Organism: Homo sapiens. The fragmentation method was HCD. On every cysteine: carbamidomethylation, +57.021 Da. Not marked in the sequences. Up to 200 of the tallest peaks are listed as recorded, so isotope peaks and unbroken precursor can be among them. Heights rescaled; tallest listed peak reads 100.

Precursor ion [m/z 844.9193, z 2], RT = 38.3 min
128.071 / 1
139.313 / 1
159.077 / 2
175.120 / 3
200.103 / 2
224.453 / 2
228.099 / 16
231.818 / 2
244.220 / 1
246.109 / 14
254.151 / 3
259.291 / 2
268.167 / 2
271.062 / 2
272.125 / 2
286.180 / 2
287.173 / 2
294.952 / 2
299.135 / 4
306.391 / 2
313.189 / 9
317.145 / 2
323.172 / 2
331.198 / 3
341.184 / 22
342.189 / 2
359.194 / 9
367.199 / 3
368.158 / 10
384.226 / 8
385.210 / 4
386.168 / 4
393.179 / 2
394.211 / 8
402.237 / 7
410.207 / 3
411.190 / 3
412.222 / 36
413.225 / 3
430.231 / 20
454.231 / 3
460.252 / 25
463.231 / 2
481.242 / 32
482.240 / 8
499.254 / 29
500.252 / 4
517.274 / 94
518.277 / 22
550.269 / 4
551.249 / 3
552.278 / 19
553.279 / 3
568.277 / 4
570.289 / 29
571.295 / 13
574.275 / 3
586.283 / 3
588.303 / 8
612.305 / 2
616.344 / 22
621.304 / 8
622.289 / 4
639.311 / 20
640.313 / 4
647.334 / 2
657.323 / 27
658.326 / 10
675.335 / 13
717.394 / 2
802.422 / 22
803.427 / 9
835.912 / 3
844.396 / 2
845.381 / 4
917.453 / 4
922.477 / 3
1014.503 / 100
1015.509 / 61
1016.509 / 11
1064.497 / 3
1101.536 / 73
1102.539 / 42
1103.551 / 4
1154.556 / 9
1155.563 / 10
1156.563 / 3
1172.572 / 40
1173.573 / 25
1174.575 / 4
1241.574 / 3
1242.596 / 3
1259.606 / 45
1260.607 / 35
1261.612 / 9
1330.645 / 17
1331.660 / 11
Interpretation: SGTLASASPDWVGPSTR
Assignment confidence: near certain
Could also be: none in contention
Molecular formula: C72H113N21O26
Monoisotopic mass: 1687.8166 Da
Mass error: +4.4 ppm
Protein: Disabled homolog 2-interacting protein (DAB2IP, Q5VWQ8)
Protein positions: 950-966
Neutral mass: 1687.824 Da
Assigned peaks:
y1	175.12
y4	460.25
y5	517.27
y6	616.34
y7	802.42
y8	917.45
y9	1014.50
y10	1101.54
y12	1259.61
y13	1330.65
b3	246.11
b4	359.19
b5	430.23
b7	588.30
b8	675.34
b12	1172.57
y12-H2O(2+)	621.30
b3-H2O	228.10
b4-H2O	341.18
b5-H2O	412.22
b6-H2O	499.25
b7-H2O	570.29
b8-H2O	657.32
b12-H2O	1154.56
a4	331.20
a5	402.24
a8	647.33
precursor-H2O(2+)	835.91
internal GT	159.08
internal VGP	254.15
internal TLA-H2O	268.17
internal TLA	286.18
internal ASAS	317.15
b4-H2O 13C	342.19
b5-H2O 13C	413.23
b6-H2O 13C	500.25
y5 13C	518.28
b7-H2O 13C	571.30
b8-H2O 13C	658.33
y7 13C	803.43
y9 13C	1015.51
y9 13C2	1016.51
y10 13C	1102.54
y10 13C2	1103.55
b12-H2O 13C	1155.56
b12-H2O 13C2	1156.56
b12 13C	1173.57
b12 13C2	1174.58
y12 13C	1260.61
y12 13C2	1261.61